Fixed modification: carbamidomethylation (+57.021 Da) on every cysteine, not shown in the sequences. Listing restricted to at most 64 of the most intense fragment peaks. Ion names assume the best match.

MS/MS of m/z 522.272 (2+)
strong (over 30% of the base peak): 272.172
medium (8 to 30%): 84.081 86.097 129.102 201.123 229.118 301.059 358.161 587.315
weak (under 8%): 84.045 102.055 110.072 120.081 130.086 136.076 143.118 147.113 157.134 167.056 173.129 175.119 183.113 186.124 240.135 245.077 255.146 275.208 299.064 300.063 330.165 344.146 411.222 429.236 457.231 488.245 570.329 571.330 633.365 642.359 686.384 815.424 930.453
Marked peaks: 175.119 = y1, 272.172 = y2, 488.245 = y4, 587.315 = y5, 686.384 = y6, 815.424 = y7, 930.453 = y8, 229.118 = b2, 358.161 = b3, 457.231 = b4, 255.146 = y2-NH3, 201.123 = a2, 330.165 = a3, 429.236 = a4, 245.077 = internal-DE, 344.146 = internal-DEV, 84.045 = imm. E-H2O, 86.097 = imm. L/I, 102.055 = imm. E
Peptide candidates: {"LDEVVTDPR": 0.99}
PTMs: none
Calculated mass: 1042.5295 Da
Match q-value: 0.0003
From protein: Cystathionine beta-synthase (BJF96_g3235, A0A444RSI8)
Position in protein: 452-460
Neutral mass: 1042.529 Da

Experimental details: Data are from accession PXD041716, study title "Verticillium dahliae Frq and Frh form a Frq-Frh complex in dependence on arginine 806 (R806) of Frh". The sample analysed here came from Verticillium dahliae JR2. Experimental condition: strain: JR2; material: mycelium; medium: simulated xylem medium; time: 2 days; extract: GFP pull-down eluate. Proteins were cut into peptides with trypsin. The peptides were measured on Q Exactive HF. Fragments with a clear isotope pattern were recalculated as singly charged ions.